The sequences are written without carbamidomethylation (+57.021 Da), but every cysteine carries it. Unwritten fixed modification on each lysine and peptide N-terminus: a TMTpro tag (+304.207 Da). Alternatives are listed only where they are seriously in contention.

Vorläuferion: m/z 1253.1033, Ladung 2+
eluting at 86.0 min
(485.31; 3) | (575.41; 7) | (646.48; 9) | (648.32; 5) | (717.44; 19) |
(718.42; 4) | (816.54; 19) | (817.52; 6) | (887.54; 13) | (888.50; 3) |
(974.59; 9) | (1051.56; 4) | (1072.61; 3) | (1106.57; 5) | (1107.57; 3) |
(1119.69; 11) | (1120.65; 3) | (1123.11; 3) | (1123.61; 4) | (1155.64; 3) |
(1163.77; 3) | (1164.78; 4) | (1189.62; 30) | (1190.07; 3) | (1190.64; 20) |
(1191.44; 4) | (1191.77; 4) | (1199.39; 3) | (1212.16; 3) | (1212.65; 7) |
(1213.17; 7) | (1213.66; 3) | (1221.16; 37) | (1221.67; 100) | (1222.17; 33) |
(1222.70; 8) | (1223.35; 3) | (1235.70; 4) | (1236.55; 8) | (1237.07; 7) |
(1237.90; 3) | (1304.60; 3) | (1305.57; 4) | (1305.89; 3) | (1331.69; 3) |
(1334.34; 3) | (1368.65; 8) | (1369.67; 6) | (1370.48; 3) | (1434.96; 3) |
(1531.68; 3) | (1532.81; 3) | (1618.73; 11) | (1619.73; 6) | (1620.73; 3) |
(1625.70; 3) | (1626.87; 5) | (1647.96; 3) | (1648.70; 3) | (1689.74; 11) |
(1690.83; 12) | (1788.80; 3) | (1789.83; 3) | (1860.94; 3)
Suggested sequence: AAQAAVASYN[+0.9840]M[+15.9949]GSNSLYYFR (65%); or AAQAAVASYNM[+15.9949]GSN[+0.9840]SLYYFR (30%)
Measured neutral mass: 2504.192 Da
Fragment matches under the best match:
485.31: y3
575.41: b3
646.48: b4
648.32: y4
717.44: b5
718.42: b5 13C
816.54: b6
817.52: b6 13C
887.54: b7
888.50: b7 13C
974.59: b8
1106.57: y9
1107.57: y9 13C
1119.69: b9-H2O
1235.70: b10-NH3
1236.55: y10-NH3
1368.65: y11
1369.67: y11 13C
1531.68: y12
1532.81: y12 13C
1618.73: y13
1619.73: y13 13C
1689.74: y14
1690.83: y14 13C
1788.80: y15
1789.83: y15 13C

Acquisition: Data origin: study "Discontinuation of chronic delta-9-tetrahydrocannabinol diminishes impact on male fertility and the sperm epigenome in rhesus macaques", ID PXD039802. Organism of origin: Macaca mulatta. Sample details: run type: fraction series; material: seminal fluid; mixed conditions: pre-THC, moderate THC, heavy THC and post-discontinuation samples plus pooled reference. Enzyme used for proteolysis: trypsin. The mass spectrometer used for acquisition was Orbitrap Fusion. Expect fragment mass errors of up to 0.5 m/z.